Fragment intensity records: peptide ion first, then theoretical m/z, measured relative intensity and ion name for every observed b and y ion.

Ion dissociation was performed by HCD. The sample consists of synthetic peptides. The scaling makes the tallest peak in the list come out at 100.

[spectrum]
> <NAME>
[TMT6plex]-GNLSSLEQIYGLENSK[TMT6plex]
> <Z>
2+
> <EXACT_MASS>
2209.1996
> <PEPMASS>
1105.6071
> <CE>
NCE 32
Mass      I         Ion
287.192   8         b1
376.276   61        y1
401.235   24        b2
463.308   38        y2
514.319   34        b3
577.351   33        y3
601.351   32        b4
688.383   30        b5
706.393   34        y4
801.467   32        b6
819.477   16        y5
876.499   59        y6
930.509   46        b7
1039.562  100       y7
1058.568  61        b8
1152.646  33        y8
1171.652  48        b9
1280.705  30        y9
1334.715  26        b10
1391.737  19        b11
1409.747  17        y10
1504.821  16        b12
1633.864  17        b13

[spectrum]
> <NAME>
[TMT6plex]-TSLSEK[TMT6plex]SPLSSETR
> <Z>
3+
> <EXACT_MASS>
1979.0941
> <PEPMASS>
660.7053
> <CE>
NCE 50
Mass      I         Ion
175.119   100       y1
276.167   98        y2
331.218   33        b1
395.209   3         y7++
418.250   56        b2
492.241   8         y4
531.334   33        b3
552.837   24        b6++
579.273   13        y5
596.353   19        b7++
618.366   28        b4
692.357   4         y6
701.421   4         b9++
747.409   26        b5
789.410   25        y7
876.442   15        y8

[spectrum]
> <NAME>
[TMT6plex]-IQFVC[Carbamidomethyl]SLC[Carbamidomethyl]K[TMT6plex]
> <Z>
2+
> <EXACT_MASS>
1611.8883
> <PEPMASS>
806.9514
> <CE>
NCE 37
Mass      I         Ion
343.254   100       b1
376.276   52        y1
471.313   100       b2
536.306   66        y2
618.381   78        b3
649.390   29        y3
717.450   51        b4
736.422   47        y4
877.480   29        b5
896.453   80        y5
964.512   28        b6
995.522   40        y6
1077.596  16        b7
1142.590  40        y7
1237.627  9         b8
1270.649  48        y8

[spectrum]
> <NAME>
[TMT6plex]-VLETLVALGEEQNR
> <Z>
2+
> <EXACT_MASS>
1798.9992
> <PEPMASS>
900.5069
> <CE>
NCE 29
Mass      I         Ion
175.119   18        y1
289.162   3         y2
329.239   98        b1
417.220   27        y3
442.323   48        b2
546.263   38        y4
571.365   73        b3
672.413   35        b4
675.306   7         y5
732.327   53        y6
785.497   72        b5
845.411   37        y7
884.565   100       b6
916.448   83        y8
955.603   60        b7
1015.517  55        y9
1068.687  50        b8
1125.708  13        b9
1128.601  31        y10
1229.648  61        y11
1254.751  26        b10
1358.691  41        y12
1383.793  21        b11
1471.775  89        y13
1511.852  4         b12
1625.895  13        b13

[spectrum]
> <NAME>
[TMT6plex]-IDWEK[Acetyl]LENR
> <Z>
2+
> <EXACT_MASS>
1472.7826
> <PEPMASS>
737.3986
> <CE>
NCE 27
Mass      I         Ion
175.119   25        y1
289.162   76        y2
343.254   37        b1
418.204   4         y3
458.281   100       b2
472.258   8         b5++
528.800   2         b6++
531.289   5         y4
644.361   7         b3
701.394   26        y5
773.403   25        b4
830.437   7         y6
943.509   16        b5
1016.516  37        y7
1056.593  12        b6
1131.543  15        y8
1185.635  26        b7
1299.678  7         b8

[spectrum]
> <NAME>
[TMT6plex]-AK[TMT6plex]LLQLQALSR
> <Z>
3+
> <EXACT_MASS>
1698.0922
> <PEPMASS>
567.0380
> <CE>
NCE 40
Mass      I         Ion
175.119   52        y1
262.151   10        y2
301.207   15        b1
329.736   31        b2++
375.235   7         y3
386.278   47        b3++
442.820   55        b4++
446.272   17        y4
506.850   100       b5++
563.392   44        b6++
574.331   18        y5
627.421   57        b7++
658.465   5         b2
662.939   26        b8++
687.415   25        y6
699.953   12        y10++
719.482   3         b9++
762.997   13        b10++
815.473   28        y7
884.633   5         b4
928.557   21        y8
1012.692  6         b5
1041.641  15        y9
1125.776  3         b6

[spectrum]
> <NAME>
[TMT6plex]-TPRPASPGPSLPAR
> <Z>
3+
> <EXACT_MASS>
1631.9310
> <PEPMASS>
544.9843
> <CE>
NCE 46
Mass      I         Ion
172.108   2         y3++
175.119   100       y1
246.156   5         y2
292.690   15        b3++
320.692   8         y6++
331.218   79        b1
341.216   2         b4++
343.209   39        y3
376.734   4         b5++
397.730   7         y8++
420.250   12        b6++
441.246   1         y9++
456.293   13        y4
468.777   2         b7++
497.288   46        b8++
543.325   23        y5
545.814   10        b9++
584.372   3         b3
589.330   37        b10++
603.341   1         y12++
640.378   26        y6
645.872   4         b11++
651.867   9         y13++
697.399   43        y7
729.917   3         b13++
752.462   2         b5
794.452   52        y8
839.494   4         b6
881.484   12        y9
952.521   7         y10
993.568   10        b8
1049.574  32        y11
1090.621  1         b9
1177.653  3         b10